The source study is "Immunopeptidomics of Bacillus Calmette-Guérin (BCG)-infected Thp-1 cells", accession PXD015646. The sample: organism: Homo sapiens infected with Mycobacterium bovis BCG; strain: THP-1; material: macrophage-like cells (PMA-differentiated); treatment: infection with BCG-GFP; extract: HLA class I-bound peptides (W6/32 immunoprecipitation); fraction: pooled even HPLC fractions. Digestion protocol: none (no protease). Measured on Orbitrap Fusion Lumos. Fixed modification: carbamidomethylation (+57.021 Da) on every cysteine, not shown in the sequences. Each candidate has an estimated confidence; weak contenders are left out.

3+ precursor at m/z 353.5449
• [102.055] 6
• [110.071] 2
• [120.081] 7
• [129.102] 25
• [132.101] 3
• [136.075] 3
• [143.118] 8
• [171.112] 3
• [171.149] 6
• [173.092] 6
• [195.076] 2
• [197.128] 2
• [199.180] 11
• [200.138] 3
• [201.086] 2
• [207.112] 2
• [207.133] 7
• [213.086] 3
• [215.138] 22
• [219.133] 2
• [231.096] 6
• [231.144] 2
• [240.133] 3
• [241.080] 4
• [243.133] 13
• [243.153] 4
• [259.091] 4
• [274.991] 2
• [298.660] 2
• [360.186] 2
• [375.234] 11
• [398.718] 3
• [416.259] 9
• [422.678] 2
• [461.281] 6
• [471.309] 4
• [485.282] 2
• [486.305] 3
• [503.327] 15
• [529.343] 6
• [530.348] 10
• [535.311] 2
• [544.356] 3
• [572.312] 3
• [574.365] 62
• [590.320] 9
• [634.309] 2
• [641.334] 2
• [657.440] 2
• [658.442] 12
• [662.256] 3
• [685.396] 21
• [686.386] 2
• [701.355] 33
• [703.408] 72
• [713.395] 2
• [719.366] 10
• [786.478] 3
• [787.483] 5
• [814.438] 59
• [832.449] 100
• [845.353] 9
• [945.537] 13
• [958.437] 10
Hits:
1. IIEEAKRSL [almost certain]
Modified residues: none
Elemental formula: C46H83N13O15
Monoisotopic mass: 1057.6132 Da
Mass error: -0.3 ppm
Explained intensity: 65%
Cleavages seen: 8 of 8
Protein match: T-complex protein 1 subunit epsilon (CCT5, P48643)
Precursor neutral mass: 1057.613 Da
Residues the ladder does not order: none
Fragment assignments: {"y7": 832.449, "y6": 703.408, "y5": 574.365, "y7-H2O": 814.438, "int(IE-CO)": 215.138, "y6-H2O": 685.396, "y4": 503.327, "int(IE)": 243.133, "y8": 945.537, "y3": 375.234, "a2": 199.180, "int(EE-CO)": 231.096, "E immonium": 102.055, "int(EA-CO)": 173.092, "int(EE-H2O)": 241.080, "int(EE)": 259.091, "y4-NH3": 486.305, "y1": 132.101, "int(AK)": 200.138, "int(EA)": 201.086, "y6-NH3": 686.386, "y2": 219.133, "int(EAKR)": 485.282}